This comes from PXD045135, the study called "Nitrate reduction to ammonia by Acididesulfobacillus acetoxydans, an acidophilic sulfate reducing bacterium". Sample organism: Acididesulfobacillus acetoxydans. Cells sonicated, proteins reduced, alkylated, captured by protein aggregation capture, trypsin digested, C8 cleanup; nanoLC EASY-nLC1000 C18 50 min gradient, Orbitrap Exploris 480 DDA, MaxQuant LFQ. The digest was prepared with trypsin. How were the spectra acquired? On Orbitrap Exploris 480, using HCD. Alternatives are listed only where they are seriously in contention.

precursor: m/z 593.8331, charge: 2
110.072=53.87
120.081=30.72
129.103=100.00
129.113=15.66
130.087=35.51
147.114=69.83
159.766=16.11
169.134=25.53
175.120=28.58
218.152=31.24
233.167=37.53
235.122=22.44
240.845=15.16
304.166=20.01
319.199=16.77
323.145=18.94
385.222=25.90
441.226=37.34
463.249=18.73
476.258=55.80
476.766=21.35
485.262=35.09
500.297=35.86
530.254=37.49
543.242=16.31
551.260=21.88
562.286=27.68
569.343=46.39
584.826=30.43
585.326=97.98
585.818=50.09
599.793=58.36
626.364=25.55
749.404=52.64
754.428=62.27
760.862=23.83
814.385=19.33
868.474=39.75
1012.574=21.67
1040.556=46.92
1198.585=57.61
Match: RIDALGQNTAK 99%
Precursor error: +4.3 ppm | Intensity explained: 49% | Bonds covered: 7 of 10 | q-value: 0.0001 | Species: Acididesulfobacillus acetoxydans | Precursor neutral mass: 1185.652 Da | Stretches of unproven order: R1-D3, A4-L5
Peaks accounted for:
* 129.103 = y1-H2O
* 585.326 = precursor-NH3^2
* 147.114 = y1
* 754.428 = b7
* 476.258 = b9-H2O^2
* 1040.556 = b10
* 569.343 = b5
* 868.474 = b8
* 130.087 = y1-NH3
* 485.262 = b9^2
* 218.152 = y2
* 584.826 = precursor-H2O^2
* 385.222 = b3
* 626.364 = b6
* 319.199 = y3
* 129.113 = a1